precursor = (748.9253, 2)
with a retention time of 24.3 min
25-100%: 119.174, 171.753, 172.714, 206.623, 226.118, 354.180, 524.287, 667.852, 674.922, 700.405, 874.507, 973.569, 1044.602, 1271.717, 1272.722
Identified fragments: {"1044.602": "y9", "226.118": "b2", "354.180": "b4", "874.507": "y7", "973.569": "y8", "700.405": "y13²⁺", "524.287": "b6", "1271.717": "y12"}
Peptide call: PQGAVAVITIDREK - 90%
Elemental formula: C65H113N19O21 | Calculated monoisotopic mass: 1495.8358 Da | Cleavages seen: 6 of 13 | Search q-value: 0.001 | Taxon: Eubacterium maltosivorans | Specificity: one end was not made by the enzyme | Order not fixed by the main ion series: G3-A4, I8-K14

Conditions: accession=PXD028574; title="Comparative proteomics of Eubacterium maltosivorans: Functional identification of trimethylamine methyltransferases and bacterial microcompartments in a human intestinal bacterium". Organism of origin: Eubacterium maltosivorans. Sample conditions: material: cells; medium: basal medium with 2.5 g/L peptone and 2.5 g/L yeast extract; treatment: betaine; dose: 20 mM; time: late exponential phase. Proteins were digested with trypsin. The instrument was Orbitrap Exploris 480, and the fragmentation method was HCD.